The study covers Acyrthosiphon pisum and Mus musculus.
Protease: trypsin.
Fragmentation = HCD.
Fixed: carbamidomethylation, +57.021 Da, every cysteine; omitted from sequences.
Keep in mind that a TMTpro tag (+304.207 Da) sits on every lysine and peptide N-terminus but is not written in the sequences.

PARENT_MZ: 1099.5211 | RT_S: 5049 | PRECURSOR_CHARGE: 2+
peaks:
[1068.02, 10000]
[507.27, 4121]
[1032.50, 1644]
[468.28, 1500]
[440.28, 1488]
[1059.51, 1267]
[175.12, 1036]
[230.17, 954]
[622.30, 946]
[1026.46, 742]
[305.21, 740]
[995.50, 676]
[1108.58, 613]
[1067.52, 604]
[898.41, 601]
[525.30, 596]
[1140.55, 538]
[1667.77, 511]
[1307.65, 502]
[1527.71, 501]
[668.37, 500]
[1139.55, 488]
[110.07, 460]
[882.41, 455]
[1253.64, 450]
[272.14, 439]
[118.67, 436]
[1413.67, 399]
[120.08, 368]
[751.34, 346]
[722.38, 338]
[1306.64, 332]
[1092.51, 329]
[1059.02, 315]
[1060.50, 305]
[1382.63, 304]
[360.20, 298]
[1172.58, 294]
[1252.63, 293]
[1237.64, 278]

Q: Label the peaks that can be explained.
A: 120.08 immonium F, 175.12 y1, 272.14 y2-NH3, 305.21 cleaved tag, 360.20 y3, 440.28 a1, 468.28 b1, 507.27 y4, 525.30 b2, 622.30 y5, 722.38 b4-CH4SO, 751.34 y6, 882.41 b5-CH4SO, 898.41 y7, 995.50 b6-CH4SO, 1026.46 y8, 1067.52 precursor-CH4SO++, 1108.58 b7-CH4SO, 1139.55 y9, 1140.55 y9 iso1, 1172.58 b7, 1252.63 y10, 1253.64 y10 iso1

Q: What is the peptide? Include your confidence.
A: {"YGM(+15.99)NCLIQFEDFANR": "99%"}

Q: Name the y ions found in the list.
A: y1, y3, y4, y5, y6, y7, y8, y9 and y10.